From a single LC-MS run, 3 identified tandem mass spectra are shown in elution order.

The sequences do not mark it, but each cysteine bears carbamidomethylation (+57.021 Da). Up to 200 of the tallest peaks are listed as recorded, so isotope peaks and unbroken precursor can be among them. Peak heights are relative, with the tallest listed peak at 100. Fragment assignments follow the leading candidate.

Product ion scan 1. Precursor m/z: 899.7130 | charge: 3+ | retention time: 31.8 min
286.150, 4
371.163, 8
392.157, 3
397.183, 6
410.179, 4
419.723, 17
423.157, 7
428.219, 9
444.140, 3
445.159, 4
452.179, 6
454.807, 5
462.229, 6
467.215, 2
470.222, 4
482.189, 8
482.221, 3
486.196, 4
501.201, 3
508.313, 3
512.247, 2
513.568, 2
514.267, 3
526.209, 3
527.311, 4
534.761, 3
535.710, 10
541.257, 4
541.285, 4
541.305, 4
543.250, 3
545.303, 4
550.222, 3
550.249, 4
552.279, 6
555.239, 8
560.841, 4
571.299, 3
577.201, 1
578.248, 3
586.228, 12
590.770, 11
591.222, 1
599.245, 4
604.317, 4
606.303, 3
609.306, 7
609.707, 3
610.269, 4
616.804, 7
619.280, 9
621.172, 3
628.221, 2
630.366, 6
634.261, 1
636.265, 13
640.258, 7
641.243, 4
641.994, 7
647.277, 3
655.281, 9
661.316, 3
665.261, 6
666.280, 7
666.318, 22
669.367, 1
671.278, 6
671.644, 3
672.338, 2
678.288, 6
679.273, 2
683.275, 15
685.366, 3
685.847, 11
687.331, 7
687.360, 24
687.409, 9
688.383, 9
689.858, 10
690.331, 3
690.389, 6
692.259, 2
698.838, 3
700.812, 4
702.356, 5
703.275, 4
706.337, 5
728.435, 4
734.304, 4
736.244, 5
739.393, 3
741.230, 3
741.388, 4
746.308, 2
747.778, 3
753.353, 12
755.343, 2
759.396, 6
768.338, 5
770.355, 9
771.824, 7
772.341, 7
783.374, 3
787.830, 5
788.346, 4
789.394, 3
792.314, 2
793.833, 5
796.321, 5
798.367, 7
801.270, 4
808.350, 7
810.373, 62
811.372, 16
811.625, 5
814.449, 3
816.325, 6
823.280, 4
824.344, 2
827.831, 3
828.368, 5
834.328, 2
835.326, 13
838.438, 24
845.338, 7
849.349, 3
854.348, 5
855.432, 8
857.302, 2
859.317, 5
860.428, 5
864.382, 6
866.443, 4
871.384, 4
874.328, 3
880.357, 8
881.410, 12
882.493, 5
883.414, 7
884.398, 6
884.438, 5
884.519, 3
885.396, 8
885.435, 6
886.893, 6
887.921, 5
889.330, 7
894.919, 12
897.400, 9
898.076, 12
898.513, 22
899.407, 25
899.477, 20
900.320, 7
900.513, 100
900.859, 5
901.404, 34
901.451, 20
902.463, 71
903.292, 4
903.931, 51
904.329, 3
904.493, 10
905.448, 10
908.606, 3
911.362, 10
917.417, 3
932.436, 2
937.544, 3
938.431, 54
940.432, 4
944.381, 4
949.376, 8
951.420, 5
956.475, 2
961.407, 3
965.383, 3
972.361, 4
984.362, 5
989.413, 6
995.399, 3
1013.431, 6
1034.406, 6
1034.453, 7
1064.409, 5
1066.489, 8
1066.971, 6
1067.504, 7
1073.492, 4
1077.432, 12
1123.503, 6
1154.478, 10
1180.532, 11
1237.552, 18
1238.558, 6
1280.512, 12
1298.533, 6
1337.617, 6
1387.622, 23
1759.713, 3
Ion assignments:
552.279 → y6
666.318 → y8
753.353 → y9
810.373 → y10
881.410 → y11
938.431 → y12
1066.489 → y14
1123.503 → y15
1180.532 → y16
590.770 → y16 2+
1237.552 → y17
619.280 → y17 2+
700.812 → y18 2+
808.350 → y21 2+
392.157 → b5
683.275 → b8
854.348 → b11
911.362 → b12
1759.713 → b24
864.382 → y11-NH3
610.269 → y17-H2O 2+
665.261 → b8-H2O
1064.409 → b15-H2O
655.281 → a8
811.372 → y10 isotope
1238.558 → y17 isotope
Putative peptide: YGGGGGSFGGGGGGGAGSYGGGGAGAGSGGGGGFSK [very likely]

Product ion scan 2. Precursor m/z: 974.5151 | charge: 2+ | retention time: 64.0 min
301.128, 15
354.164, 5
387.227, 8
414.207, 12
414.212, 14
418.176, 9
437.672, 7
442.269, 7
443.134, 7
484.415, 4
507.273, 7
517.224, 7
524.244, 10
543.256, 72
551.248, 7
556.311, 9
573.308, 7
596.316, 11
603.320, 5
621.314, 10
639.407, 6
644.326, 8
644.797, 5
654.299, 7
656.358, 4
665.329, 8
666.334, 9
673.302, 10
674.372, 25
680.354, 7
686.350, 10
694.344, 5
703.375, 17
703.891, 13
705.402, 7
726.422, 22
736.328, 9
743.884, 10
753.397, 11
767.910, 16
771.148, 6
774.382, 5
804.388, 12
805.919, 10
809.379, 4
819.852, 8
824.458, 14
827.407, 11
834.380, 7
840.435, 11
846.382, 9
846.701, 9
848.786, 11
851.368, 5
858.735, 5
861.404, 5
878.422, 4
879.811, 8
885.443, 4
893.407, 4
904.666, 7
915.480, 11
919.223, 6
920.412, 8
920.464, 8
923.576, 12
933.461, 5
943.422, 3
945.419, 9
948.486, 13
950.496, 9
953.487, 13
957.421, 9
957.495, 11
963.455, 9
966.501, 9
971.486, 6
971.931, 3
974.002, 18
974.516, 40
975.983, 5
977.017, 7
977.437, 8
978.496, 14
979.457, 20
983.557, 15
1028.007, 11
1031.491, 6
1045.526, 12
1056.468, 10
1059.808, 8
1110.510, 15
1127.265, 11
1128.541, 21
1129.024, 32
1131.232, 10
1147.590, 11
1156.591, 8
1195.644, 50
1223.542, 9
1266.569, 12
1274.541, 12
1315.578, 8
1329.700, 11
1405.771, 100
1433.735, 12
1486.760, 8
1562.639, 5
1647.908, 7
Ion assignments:
726.422 → y6
983.557 → y9
1195.644 → y11
1405.771 → y13
767.910 → y14 2+
1647.908 → y15
824.458 → y15 2+
301.128 → b2
414.212 → b3
543.256 → b4
753.397 → b6
974.516 → precursor 2+
Putative peptide: NWLEPLPDGSLPNINIR [very likely]

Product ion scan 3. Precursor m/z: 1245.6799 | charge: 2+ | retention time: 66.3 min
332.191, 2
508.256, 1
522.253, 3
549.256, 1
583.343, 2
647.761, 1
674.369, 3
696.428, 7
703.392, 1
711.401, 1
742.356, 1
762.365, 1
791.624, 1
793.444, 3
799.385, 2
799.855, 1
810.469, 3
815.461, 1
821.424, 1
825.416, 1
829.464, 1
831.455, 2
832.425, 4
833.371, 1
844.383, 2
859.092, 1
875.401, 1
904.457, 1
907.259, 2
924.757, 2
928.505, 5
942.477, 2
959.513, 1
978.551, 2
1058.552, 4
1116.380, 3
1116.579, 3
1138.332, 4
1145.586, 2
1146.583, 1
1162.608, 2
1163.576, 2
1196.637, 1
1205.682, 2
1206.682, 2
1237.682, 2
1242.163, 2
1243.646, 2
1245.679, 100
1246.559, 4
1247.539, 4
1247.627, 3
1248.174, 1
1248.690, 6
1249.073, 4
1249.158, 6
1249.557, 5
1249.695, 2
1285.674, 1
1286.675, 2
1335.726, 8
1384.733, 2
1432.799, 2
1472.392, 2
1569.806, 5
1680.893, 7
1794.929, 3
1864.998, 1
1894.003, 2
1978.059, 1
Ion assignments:
332.191 → y3
1058.552 → y10
1285.674 → y12
1384.733 → y13
1680.893 → y16
1794.929 → y17
1894.003 → y18
696.428 → b7
810.469 → b8
978.551 → b10
1205.682 → b12
1432.799 → b14
832.425 → y16-NH3 2+
793.444 → b8-NH3
1245.679 → precursor 2+
1206.682 → b12 isotope
1286.675 → y12 isotope
Putative peptide: IAADLLVNPAQVNIGNVDELVANK [very likely]

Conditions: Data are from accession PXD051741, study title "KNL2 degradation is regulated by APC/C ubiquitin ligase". The biological material was derived from Arabidopsis thaliana. GS-tagged KNL2 was affinity-purified on IgG magnetic beads from PSB-D cell extracts, separated by SDS-PAGE, and the gel lanes were sliced and digested in-gel with trypsin. Peptides were run on a C18 nanoLC coupled to a maXis plus UHR-QTOF with DDA and CID. The sample: extract: IgG bead affinity purification, in-gel tryptic digest. Digested with trypsin. Tandem mass spectra were obtained on maXis.